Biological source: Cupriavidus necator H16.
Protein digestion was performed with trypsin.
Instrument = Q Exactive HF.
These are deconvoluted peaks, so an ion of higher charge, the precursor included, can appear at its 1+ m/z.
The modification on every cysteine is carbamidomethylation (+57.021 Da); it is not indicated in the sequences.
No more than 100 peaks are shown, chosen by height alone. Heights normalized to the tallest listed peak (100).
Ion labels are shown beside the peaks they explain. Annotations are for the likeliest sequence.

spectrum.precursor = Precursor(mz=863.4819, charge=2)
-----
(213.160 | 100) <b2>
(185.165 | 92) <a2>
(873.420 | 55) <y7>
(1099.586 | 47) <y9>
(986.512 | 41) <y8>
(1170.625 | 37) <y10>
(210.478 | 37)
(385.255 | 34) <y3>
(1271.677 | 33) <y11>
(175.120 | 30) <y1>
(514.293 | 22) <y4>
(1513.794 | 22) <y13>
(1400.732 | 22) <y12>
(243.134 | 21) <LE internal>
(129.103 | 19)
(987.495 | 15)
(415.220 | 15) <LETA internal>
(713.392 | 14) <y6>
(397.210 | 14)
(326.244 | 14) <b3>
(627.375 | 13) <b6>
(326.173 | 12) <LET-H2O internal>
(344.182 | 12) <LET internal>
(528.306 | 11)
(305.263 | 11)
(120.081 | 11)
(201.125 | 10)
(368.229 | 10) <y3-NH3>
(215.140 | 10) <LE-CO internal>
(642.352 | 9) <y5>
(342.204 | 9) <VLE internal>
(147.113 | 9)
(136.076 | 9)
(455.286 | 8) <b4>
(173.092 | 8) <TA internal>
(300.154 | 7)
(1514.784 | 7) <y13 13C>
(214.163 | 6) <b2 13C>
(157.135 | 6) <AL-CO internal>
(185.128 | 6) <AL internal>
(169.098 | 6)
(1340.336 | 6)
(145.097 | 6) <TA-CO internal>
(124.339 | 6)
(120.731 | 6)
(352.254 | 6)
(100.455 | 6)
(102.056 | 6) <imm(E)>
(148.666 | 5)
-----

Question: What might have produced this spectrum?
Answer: IVLETALICAQEPLR
Probability correct: 0.99

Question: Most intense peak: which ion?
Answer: For m/z 213.160, the assignment is b2: the first 2 residues (IV), charge 1+.